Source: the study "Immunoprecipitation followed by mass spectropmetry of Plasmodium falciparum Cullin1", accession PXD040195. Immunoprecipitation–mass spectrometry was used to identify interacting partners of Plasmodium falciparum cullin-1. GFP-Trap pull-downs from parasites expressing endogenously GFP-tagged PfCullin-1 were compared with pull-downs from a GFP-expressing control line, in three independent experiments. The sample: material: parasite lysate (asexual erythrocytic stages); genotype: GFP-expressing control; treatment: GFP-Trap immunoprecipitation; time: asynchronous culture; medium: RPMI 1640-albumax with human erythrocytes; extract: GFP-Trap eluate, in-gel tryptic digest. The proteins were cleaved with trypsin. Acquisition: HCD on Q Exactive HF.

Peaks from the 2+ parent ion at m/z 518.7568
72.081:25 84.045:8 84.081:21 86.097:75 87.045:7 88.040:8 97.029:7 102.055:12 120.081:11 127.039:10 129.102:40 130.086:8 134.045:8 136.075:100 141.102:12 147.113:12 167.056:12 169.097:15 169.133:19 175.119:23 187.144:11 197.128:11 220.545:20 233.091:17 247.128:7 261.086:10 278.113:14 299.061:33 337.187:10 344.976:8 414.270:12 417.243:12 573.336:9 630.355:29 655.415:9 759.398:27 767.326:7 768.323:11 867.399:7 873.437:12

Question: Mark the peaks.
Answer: 175.12 y1 +R | 417.24 y3 +LE | 573.34 y5 +GV | 630.36 y6 +G | 759.40 y7 +E | 873.44 y8 +N | 278.11 b2 +YN | 261.09 b2-NH3 | 72.08 imm. V | 84.05 imm. E-H2O | 86.10 imm. L/I | 102.06 imm. E | 136.08 imm. Y

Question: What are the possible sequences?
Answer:
- YNEGGVLER, 0.99

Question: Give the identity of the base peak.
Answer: The ion at m/z 136.075 is imm. Y, corresponding to the immonium ion of tyrosine.

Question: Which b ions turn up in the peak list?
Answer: b2.

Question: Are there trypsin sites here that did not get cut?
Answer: There are none.